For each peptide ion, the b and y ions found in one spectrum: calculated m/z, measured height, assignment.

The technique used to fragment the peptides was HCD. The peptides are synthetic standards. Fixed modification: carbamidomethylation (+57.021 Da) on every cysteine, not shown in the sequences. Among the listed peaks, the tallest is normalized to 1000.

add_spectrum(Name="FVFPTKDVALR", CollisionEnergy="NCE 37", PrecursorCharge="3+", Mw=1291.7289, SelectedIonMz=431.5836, mass=[175.119,247.144,288.203,351.219,359.240,401.743,450.269,458.309,523.803,573.336,701.430,802.478,899.531], h=[650,180,120,130,220,110,420,690,60,860,660,1000,390], ion=["y1","b2","y2","y6(2+)","y3","y7(2+)","y8(2+)","y4","y9(2+)","y5","y6","y7","y8"])

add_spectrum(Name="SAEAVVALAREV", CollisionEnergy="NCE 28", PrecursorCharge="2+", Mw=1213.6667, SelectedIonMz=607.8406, mass=[118.086,159.076,247.129,288.119,359.156,403.230,458.225,474.267,484.780,557.293,587.351,628.330,658.388,741.414,757.457,856.525,927.562,968.552,1056.605,1097.595], h=[20,290,30,370,720,170,490,360,30,130,340,90,750,30,1000,280,170,70,50,20], ion=["y1","b2","y2","b3","b4","y3","b5","y4","b10(2+)","b6","y5","b7","y6","b8","y7","y8","y9","b10","y10","b11"])

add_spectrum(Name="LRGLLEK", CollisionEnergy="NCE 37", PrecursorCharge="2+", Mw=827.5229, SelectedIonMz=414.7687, mass=[147.113,270.192,276.155,327.214,389.239,440.298,553.382,559.345,682.425,715.446], h=[600,180,100,200,40,1000,770,40,300,10], ion=["y1","b2","y2","b3","y3","b4","b5","y5","b6","y6"])

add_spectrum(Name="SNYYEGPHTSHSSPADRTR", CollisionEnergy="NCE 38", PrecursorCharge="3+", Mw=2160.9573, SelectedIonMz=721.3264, mass=[175.119,202.082,216.638,276.167,358.196,365.146,432.268,445.228,513.757,557.273,607.797,676.327,715.385,724.853,753.364,817.885,889.449,899.417,980.948], h=[120,1000,90,100,80,290,250,90,80,110,240,150,40,260,780,520,30,500,230], ion=["y1","b2","y3(2+)","y2","y6(2+)","b3","y3","y8(2+)","y9(2+)","y10(2+)","y11(2+)","y12(2+)","y6","y13(2+)","y14(2+)","y15(2+)","y8","y16(2+)","y17(2+)"])

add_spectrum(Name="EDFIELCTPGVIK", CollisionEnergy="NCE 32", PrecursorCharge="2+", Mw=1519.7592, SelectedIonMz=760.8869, mass=[147.113,245.077,260.197,359.265,392.145,416.287,505.229,513.340,614.387,634.272,747.356,774.418,887.502,1016.544,1129.629,1276.697], h=[220,910,200,40,760,50,170,940,320,110,40,560,630,1000,240,50], ion=["y1","b2","y2","y3","b3","y4","b4","y5","y6","b5","b6","y7","y8","y9","y10","y11"])

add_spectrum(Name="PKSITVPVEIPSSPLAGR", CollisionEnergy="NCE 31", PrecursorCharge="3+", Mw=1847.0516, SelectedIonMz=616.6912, mass=[157.097,175.119,226.155,257.161,300.677,303.178,362.224,392.719,411.758,416.262,426.271,449.261,476.279,513.314,527.319,600.346,626.387,687.378,723.440,784.431,822.508,897.515,951.551,1026.558,1064.635], h=[30,10,30,30,10,20,40,340,20,20,10,30,60,150,10,120,210,180,20,1000,40,50,230,50,90], ion=["b3(2+)","y1","b2","y5(2+)","y6(2+)","y3","b7(2+)","y8(2+)","b8(2+)","y4","b4","y9(2+)","b9(2+)","y5","b5","y6","b6","y7","b7","y8","b8","y9","b9","y10","b10"])